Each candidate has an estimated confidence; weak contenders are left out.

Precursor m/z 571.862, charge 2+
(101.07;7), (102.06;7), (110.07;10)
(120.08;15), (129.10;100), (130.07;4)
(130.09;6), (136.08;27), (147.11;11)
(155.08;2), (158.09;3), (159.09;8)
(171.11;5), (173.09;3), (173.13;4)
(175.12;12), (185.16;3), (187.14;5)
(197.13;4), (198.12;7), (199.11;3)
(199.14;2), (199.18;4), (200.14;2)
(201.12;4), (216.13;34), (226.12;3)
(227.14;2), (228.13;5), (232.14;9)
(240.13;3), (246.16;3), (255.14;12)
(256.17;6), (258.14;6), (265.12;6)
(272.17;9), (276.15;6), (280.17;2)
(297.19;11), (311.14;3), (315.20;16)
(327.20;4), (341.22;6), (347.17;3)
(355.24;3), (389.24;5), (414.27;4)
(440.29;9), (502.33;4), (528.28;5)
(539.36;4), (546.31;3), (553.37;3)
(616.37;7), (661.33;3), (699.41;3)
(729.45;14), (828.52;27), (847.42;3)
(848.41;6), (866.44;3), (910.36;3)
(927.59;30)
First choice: SKVVLNLIEK
ID confidence: confident, 99%
Close rivals: n/a
Theoretical neutral mass: 1141.7071 Da; Share of listed intensity explained: 58%; Backbone bonds with an ion: 8 of 9; Taxon: Homo sapiens
Peak labels: {"Imm-E": 102.06, "y1-H2O": 129.10, "y1-NH3": 130.09, "y1": 147.11, "b2-H2O": 198.12, "b2-NH3": 199.11, "b2": 216.13, "y2-H2O": 258.14, "y2": 276.15, "b3-H2O": 297.19, "b3": 315.20, "int(VLN)": 327.20, "int(LNL)": 341.22, "y3": 389.24, "b4": 414.27, "int(VLNL)": 440.29, "y4": 502.33, "y5": 616.37, "y6": 729.45, "y7": 828.52, "y8": 927.59}

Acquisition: Organism of origin: Homo sapiens. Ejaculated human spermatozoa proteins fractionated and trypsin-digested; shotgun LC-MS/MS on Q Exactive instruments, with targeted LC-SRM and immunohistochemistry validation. Sample details: material: ejaculated spermatozoa. The proteins underwent trypsin digestion. The experiment used HCD for fragmentation.